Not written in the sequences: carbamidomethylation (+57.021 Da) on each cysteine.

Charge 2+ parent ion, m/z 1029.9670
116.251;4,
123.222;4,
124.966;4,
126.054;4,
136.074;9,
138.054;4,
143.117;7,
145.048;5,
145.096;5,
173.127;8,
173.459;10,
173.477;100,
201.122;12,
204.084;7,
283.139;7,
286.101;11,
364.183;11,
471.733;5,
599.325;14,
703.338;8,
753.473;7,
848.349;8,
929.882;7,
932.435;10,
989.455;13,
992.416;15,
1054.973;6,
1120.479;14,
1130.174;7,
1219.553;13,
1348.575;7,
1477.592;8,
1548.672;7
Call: TVYFAEEVQCEGQSFHK (99%)
Modified residues: only the fixed ones; Molecular formula: C91H131N23O30S; Calculated monoisotopic mass: 2057.9153 Da; Precursor error: +2.0 ppm; Intensity explained: 31%; Bonds covered: 8 of 16; Precursor neutral mass: 2057.919 Da; Residues the ladder does not order: T1-V2, A5-E6, C10-E11, G12-K17
Annotated peaks: 136.074 is Imm-Y, 173.127 is a2, 201.122 is b2, 364.183 is b3, 703.338 is y6, 929.882 is y15(2+), 992.416 is y8, 1120.479 is y9, 1219.553 is y10, 1348.575 is y11, 1548.672 is y13

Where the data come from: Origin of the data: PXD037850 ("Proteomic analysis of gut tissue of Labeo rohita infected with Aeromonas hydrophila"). The sample originates from Labeo rohita. The sample: material: intestine tissue; treatment: vehicle (PBS injection); time: 48 hours post infection. Protease: trypsin. Run on Orbitrap Fusion, fragmented with HCD.